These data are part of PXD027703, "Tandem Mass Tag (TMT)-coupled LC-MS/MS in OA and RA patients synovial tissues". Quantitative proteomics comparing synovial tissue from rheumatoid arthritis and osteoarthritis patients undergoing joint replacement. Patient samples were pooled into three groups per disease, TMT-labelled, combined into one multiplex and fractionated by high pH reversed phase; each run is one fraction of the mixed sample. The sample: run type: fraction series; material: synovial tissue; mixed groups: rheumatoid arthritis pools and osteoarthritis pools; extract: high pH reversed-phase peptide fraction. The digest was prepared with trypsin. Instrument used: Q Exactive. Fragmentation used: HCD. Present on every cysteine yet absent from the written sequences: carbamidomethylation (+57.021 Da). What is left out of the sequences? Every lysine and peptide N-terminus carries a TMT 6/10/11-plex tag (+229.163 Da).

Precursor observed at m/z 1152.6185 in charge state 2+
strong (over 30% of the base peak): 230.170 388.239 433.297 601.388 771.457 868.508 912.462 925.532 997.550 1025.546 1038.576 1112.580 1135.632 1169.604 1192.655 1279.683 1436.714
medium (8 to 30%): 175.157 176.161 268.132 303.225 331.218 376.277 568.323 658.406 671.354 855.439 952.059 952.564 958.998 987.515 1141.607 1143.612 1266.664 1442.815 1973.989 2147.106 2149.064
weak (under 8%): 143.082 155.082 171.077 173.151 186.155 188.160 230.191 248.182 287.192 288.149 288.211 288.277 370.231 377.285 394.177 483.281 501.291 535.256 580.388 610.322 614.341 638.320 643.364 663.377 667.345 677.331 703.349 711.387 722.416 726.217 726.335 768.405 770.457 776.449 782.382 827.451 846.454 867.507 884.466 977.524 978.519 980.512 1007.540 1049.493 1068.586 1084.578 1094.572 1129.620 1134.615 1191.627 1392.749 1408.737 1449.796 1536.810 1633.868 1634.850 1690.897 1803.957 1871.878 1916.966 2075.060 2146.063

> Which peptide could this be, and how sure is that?
TGP(+15.99)P(+15.99)GPSGISGPP(+15.99)GPP(+15.99)GPAGK - 90%

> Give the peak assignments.
int. GP(+15.99)-CO (143.08), int. GP (155.08), int. GP(+15.99) (171.08), whole tag (230.17), int. P(+15.99)GP (268.13), a1 (303.23), b1 (331.22), b2-H2O (370.23), y1 (376.28), b2 (388.24), y2 (433.30), b3-H2O (483.28), b3 (501.29), y10++ (568.32), y4 (601.39), b4 (614.34), a5 (643.36), y5 (658.41), b5 (671.35), b6 (768.41), y6 (771.46), a7 (827.45), b7 (855.44), y7 (868.51), a8 (884.47), b8 (912.46), y8 (925.53), y19++ (959.00), y20-H2O++ (978.52), y20++ (987.52), a9 (997.55), b9-H2O (1007.54), b9 (1025.55), y9 (1038.58), a10 (1084.58), b10-H2O (1094.57), b10 (1112.58), y10 (1135.63), a11 (1141.61), p-H2O++ (1143.61), b11 (1169.60), y11 (1192.66), b12 (1266.66), y12 (1279.68), y13 (1392.75), b14 (1436.71), y14 (1449.80), y15 (1536.81), y16 (1633.87), y17 (1690.90), y18 (1803.96), y19 (1916.97), y20 (1973.99)

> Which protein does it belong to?
Collagen alpha-2(I) chain (COL1A2, P08123), residues 795 to 815.

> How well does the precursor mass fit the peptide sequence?
Calculated m/z: 1152.6154; error: +2.7 ppm.

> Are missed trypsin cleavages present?
The peptide contains none.

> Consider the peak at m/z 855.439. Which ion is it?
At m/z 855.439 the ion is b7, which denotes the first 7 residues (TGPPGPS), charge 1+.